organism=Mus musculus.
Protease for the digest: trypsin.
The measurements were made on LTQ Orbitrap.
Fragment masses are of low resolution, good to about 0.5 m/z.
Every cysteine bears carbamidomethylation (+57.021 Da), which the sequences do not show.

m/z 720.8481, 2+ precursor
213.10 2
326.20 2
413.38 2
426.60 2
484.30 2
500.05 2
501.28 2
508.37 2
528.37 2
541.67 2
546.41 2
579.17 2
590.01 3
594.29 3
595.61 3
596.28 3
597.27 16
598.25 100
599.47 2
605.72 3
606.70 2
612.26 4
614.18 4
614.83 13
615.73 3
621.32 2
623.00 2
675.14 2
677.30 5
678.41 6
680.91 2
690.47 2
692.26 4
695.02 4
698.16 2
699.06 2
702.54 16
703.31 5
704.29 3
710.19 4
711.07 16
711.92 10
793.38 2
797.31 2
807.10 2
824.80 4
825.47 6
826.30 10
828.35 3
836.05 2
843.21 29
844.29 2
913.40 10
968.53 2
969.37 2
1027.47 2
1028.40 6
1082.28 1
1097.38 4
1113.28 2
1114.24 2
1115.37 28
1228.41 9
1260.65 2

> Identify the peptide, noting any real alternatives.
VLISDSLDPCCR[Label:13C(6)]
Confidence in the match: confident, 99%

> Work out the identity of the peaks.
| m/z | ion |
|---|---|
| 413.38 | b4 |
| 597.27 | b6-H2O |
| 598.25 | y4 |
| 614.83 | y10²⁺ |
| 825.47 | b8-H2O |
| 826.30 | y6 |
| 843.21 | b8 |
| 844.29 | b8 M+1 |
| 913.40 | y7 |
| 1028.40 | y8 |
| 1097.38 | y9-H2O |
| 1115.37 | y9 |
| 1228.41 | y10 |
| 1260.65 | b11 |

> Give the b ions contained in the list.
b4, b8 and b11.

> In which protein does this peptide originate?
D-3-phosphoglycerate dehydrogenase (Phgdh, Q61753), residues 9 to 20.